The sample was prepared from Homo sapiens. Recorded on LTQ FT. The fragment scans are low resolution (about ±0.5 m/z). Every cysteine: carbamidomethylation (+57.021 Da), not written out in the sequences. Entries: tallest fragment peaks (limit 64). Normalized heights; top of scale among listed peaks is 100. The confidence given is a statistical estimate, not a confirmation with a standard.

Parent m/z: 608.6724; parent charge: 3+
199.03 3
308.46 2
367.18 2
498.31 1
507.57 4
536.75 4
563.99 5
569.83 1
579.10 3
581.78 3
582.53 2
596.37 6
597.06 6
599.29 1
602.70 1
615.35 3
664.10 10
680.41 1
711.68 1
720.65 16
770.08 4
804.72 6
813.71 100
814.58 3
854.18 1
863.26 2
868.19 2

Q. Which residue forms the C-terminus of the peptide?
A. Lysine (K).

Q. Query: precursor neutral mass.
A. Computed: 1822.995 Da. Method: (m/z − 1.00728) × 3.

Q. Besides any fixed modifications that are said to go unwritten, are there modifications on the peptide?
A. Yes. Present: oxidation on K16.

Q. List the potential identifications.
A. VVSVLTVLHQDWLNGK[Oxidation] - 99%

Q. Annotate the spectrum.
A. y14^2+ (813.71) | y12^2+ (720.65) | y11^2+ (664.10) | b11^2+ (596.37) | y9^2+ (563.99) | y13^2+ (770.08) | y5-H2O (615.35) | b2 (199.03)

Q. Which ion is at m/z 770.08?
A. m/z 770.08 is assigned as y13^2+, that is, the last 13 residues (VLTVLHQDWLNGK), charge 2+.

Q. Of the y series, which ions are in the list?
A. y9, y11, y12, y13 and y14.